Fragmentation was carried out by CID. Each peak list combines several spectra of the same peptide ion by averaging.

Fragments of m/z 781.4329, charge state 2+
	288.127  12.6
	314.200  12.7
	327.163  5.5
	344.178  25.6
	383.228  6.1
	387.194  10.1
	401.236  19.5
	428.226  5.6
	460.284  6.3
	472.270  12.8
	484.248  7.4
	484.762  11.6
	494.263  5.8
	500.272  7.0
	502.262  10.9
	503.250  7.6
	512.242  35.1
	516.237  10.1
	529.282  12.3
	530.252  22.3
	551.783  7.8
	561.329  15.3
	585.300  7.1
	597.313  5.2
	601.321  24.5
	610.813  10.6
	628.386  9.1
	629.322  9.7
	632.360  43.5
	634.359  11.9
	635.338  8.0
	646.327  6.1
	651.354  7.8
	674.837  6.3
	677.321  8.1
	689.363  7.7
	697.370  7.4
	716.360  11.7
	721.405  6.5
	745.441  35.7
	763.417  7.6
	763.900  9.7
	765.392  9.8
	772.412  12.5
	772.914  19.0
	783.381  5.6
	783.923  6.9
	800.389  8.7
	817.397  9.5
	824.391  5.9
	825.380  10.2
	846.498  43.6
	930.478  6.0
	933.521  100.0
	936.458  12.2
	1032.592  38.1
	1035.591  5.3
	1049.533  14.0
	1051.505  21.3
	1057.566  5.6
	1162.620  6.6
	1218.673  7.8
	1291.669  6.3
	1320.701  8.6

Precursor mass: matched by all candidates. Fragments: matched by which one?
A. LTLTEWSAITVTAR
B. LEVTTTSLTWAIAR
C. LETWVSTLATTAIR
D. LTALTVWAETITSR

Chosen: C (LETWVSTLATTAIR). Matched b and y ions stand at 0 for A, 1 for B, 14 for C and 0 for D.

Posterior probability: 0.99
Peaks accounted for:
y9 933.521
y8 846.498
y6 632.360
y10 1032.592
y7 745.441
b4-H2O 512.242
b3 344.178
y11-NH3++ 601.321
b4 530.252
int(VSTL) 401.236
p-NH3++ 772.914
y5 561.329
int(TW) 288.127
p-H2O++ 772.412
b6 716.360
a4 502.262
int(TWV) 387.194
int(ETWV) 516.237
b5 629.322
b7 817.397
y11 1218.673
y12-H2O++ 651.354
y4 460.284
b8 930.478